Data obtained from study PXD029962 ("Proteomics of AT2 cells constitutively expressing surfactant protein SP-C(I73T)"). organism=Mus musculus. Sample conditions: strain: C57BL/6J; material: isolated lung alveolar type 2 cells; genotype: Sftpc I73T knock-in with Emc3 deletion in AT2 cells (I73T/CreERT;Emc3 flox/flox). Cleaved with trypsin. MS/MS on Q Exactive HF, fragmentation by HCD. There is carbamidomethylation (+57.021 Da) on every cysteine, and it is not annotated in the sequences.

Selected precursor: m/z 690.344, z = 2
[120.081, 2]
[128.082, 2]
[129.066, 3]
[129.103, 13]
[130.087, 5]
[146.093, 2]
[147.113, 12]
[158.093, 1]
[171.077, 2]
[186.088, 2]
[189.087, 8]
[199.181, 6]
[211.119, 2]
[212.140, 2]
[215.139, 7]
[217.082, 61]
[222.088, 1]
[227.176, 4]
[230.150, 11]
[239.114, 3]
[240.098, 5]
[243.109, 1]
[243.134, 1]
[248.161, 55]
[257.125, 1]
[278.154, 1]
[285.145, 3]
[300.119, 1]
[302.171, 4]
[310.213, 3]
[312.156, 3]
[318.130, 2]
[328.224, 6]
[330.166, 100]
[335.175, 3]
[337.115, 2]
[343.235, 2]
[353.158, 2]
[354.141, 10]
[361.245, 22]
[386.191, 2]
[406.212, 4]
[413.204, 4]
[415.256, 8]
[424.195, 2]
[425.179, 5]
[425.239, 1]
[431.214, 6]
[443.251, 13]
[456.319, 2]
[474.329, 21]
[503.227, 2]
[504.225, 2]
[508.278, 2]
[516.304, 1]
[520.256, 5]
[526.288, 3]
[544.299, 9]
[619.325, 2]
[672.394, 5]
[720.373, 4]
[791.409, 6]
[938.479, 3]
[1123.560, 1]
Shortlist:
  QQNAFATVNAGMK (99%)
PTMs: none
Molecular formula: C58H94N18O19S
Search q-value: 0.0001
Source protein: Aldehyde oxidase 3 (Aox3, G3X982)
Species: Mus musculus
Observed mass: 1378.673 Da
Order not shown by the fragments: N3-A4
Labelled peaks:
m/z 129.103: y1-H2O+
m/z 147.113: y1+
m/z 354.141: b3-NH3+
m/z 791.409: y8+
m/z 240.098: b2-NH3+
m/z 130.087: y1-NH3+
m/z 520.256: y5+
m/z 425.179: b4-NH3+
m/z 406.212: y4+
m/z 720.373: y7+
m/z 938.479: y9+
m/z 239.114: b2-H2O+
m/z 335.175: y3+
m/z 619.325: y6+
m/z 120.081: Imm-F
m/z 424.195: b4-H2O+
m/z 353.158: b3-H2O+
m/z 503.227: y5-NH3+
m/z 257.125: b2+
m/z 278.154: y2+
m/z 1123.560: y11+